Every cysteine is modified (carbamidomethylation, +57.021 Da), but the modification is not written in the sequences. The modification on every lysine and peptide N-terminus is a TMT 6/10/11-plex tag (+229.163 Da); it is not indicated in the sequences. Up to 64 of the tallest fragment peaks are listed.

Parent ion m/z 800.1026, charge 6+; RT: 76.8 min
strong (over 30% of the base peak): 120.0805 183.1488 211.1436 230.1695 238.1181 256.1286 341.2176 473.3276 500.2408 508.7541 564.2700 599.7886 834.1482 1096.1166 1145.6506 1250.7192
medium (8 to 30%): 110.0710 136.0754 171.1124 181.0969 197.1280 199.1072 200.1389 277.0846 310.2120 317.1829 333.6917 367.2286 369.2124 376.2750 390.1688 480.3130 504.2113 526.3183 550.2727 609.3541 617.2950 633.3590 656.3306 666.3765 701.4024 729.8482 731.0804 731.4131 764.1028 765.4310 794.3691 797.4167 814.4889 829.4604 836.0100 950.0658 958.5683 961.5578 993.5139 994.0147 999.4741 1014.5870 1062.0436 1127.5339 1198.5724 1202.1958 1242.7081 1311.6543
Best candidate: HLEGMSDQAIM[+15.9949]ELNLPTGIPIVYELDQNLKPTKPMR (confidence 0.99)
Elemental formula: C204[13C]12H355N50[15N]3O62S3; Intensity explained: 77%; Bonds covered: 19 of 35; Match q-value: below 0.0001; Species: Mus musculus; Precursor neutral mass: 4794.572 Da; Residues the ladder does not order: S6-D7, L13-I19, L25-D26, Q27-K30, P31-R36
Peak assignments:
110.0710 → imm H
136.0754 → imm Y
171.1124 → GI internal
181.0969 → PT-H2O internal
183.1488 → LP-CO internal
199.1072 → PT internal
211.1436 → LP internal
230.1695 → intact tag
238.1181 → PTG-H2O internal
256.1286 → PTG internal
277.0846 → M[+15.9949]E internal
310.2120 → PIV internal
333.6917 → b4++
341.2176 → LNL internal
367.2286 → b1+
369.2124 → LPTG internal
390.1688 → IM[+15.9949]E internal
480.3130 → b2+
500.2408 → b7++
504.2113 → M[+15.9949]ELN internal
564.2700 → b8++
599.7886 → b9++
609.3541 → b3+
656.3306 → b10++
666.3765 → b4+
729.8482 → b11++
731.0804 → y14+++
731.4131 → y14+++ isotope
764.1028 → y15+++
794.3691 → b12++
797.4167 → b5+
834.1482 → y17+++
836.0100 → y10++
950.0658 → y12++
958.5683 → y6+
999.4741 → b7+
1014.5870 → y13++
1096.1166 → y14++
1127.5339 → b8+
1145.6506 → y15++
1198.5724 → b9+
1202.1958 → y16++
1250.7192 → y17++
1311.6543 → b10+

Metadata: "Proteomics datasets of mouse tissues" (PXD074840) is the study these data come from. Derived from Mus musculus. Conditions of this sample: strain: C57BL/6N; sex: male and female mixed in TMT set. Enzyme used for proteolysis: trypsin. Mass spectrometer Orbitrap Exploris 240, fragmentation HCD.